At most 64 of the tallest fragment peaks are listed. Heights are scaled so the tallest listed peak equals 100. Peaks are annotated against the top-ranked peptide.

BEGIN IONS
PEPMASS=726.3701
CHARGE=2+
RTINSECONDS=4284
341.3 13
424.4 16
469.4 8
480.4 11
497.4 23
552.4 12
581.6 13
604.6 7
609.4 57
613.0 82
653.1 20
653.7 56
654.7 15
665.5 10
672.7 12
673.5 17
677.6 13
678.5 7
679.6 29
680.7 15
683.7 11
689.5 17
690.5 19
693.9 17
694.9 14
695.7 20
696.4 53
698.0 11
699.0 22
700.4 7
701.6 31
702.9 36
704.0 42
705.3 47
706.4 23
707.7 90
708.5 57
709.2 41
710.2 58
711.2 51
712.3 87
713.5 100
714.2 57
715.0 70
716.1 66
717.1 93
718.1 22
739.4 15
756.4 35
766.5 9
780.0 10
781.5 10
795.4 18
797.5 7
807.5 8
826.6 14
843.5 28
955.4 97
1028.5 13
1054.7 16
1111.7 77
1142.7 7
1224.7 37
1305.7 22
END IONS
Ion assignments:
y3	424.4
y4	552.4
y5	609.4
y6	696.4
y7	795.4
y8	955.4
y9	1054.7
y10	1111.7
y11	1224.7
y11^2	613.0
b3	341.3
b5	497.4
b7	756.4
b8	843.5
b10	1028.5
b11	1142.7
b12	1305.7
b5-17	480.4
b7-17	739.4
b8-17	826.6
a5 or y8-18^2	469.4
precursor-18^2	717.1
Peptide call: NILGVC(+57.02)VSGQNYK
Reliability: 99%
Modifications: carbamidomethylation on C6
Chemical formula: C62H102N18O20S
Calculated monoisotopic mass: 1450.7238 Da
Precursor mass error: +1.2 ppm
Bond coverage: 11 of 12
Protein's organism: Saccharomyces cerevisiae
Measured neutral mass: 1450.726 Da
Residues the ladder does not order: N1-I2

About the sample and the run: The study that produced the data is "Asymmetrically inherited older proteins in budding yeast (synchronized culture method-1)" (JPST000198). Sample origin: Saccharomyces cerevisiae. The study looks for older proteins that are asymmetrically kept by budding yeast mother cells during division. Cells were synchronized in G1 with alpha-factor mating pheromone, then grown through one cycle while newly made proteins were labelled with a stable isotope amino acid. Mother and daughter cells were then separated and analysed in three datasets, each split into fractions. Sample conditions: material: mother cells; treatment: alpha-factor synchronization; time: one cell cycle after G1 release; fraction: fraction 20. Proteins were proteolysed with trypsin. Measured on LTQ Orbitrap. Low-resolution MS/MS; allow 0.5 m/z on fragment masses.